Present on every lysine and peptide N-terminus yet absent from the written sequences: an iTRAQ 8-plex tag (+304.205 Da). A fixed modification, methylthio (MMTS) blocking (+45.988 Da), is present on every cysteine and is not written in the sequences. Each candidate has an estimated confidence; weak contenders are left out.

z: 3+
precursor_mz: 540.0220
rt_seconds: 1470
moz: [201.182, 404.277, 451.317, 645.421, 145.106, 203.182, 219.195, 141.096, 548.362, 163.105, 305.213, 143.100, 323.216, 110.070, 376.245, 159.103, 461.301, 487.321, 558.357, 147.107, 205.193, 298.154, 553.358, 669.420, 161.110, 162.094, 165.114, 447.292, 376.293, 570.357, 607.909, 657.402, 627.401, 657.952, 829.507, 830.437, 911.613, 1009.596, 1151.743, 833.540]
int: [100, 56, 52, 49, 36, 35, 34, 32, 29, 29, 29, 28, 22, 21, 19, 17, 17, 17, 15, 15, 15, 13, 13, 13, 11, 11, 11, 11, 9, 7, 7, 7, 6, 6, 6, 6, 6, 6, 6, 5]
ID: NILAAPGILK - about even, 60%
Observed mass: 1617.044 Da
Peak labels: whole tag = 305.21 | y1 = 451.32 | y7(2+) = 487.32 | b3-18 = 627.40 | b3 = 645.42

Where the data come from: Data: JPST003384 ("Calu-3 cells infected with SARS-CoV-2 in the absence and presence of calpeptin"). The material is from Homo sapiens. Sample details: strain: Calu-3; material: cells. Proteolysis was carried out with trypsin. Data acquired on TripleTOF 5600.